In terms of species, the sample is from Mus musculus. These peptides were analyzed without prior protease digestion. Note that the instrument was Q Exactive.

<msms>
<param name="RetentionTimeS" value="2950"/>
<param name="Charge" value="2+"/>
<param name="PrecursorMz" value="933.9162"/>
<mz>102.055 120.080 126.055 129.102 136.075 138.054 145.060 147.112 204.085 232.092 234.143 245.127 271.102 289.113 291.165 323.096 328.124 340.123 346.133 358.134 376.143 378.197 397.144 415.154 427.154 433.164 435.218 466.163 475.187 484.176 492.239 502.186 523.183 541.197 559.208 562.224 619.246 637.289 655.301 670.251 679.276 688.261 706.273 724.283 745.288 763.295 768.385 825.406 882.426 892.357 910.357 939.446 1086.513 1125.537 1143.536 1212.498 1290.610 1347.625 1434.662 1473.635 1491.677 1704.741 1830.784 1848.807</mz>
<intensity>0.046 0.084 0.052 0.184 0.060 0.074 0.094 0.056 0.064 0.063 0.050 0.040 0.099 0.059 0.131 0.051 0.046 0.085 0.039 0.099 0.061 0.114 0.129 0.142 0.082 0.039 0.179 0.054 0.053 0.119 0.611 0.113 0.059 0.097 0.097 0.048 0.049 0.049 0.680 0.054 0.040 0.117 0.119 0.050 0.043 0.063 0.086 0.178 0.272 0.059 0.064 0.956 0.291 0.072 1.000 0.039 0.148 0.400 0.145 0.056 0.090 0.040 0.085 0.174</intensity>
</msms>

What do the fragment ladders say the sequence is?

The precursor sits at m/z 933.9162 with charge 2+, so the neutral mass is 1865.818 Da.

Take water plus a proton (19.018) as the start and read the y series from the C-terminus:
y1 147.112: +128.094 = K
y2 234.143: +87.031 = S
y3 291.165: +57.022 = G
y4 378.197: +87.032 = S
y5 435.218: +57.021 = G
y6 492.239: +57.021 = G
y7 655.301: +163.062 = Y
y8 768.385: +113.084 = L/I
y9 825.406: +57.021 = G
y10 882.426: +57.020 = G
y11 939.446: +57.020 = G
y12 1086.513: +147.067 = F
y13 1143.536: +57.023 = G
y14 1290.610: +147.074 = F
y15 1347.625: +57.015 = G
y16 1434.662: +87.037 = S
y17 1491.677: +57.015 = G
MH+ - last y ion: 375.15 = a gap that this step does not resolve

b series, read from the N-terminus, beginning at a proton (1.007):
b2 145.060: +144.053 = tentatively G + S, order unknown
b3 232.092: +87.032 = S
b4 289.113: +57.021 = G
b5 376.143: +87.030 = S
b6 433.164: +57.021 = G
b 724.283: +291.119 = tentatively Q + Y, order unknown

These singly charged ions give only part of the sequence: <gap 144.053>SGSGSGFGFGGGLYGGSGSK. I and L are not distinguished.

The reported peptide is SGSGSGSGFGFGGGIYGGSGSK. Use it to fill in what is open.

- SG: calculated 144.053, observed 144.053
Peptide mass: 1865.818 Da (calculated).

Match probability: 99%
Labelled peaks: immonium F = 120.080, y1-18 = 129.102, immonium Y = 136.075, b2 = 145.060, y1 = 147.112, b3 = 232.092, y2 = 234.143, b4-18 = 271.102, b4 = 289.113, y3 = 291.165, b5-18 = 358.134, b5 = 376.143, y4 = 378.197, b6-18 = 415.154, b6 = 433.164, y5 = 435.218, y6 = 492.239, b7-18 = 502.186, b8-18 = 559.208, y7-18 = 637.289, y7 = 655.301, b9-18 = 706.273, b9 = 724.283, b10-18 = 763.295, y8 = 768.385, y9 = 825.406, y10 = 882.426, b11-18 = 910.357, y11 = 939.446, y12 = 1086.513, y13 = 1143.536, y14 = 1290.610, y15 = 1347.625, y16 = 1434.662, y17 = 1491.677, y20-18 = 1704.741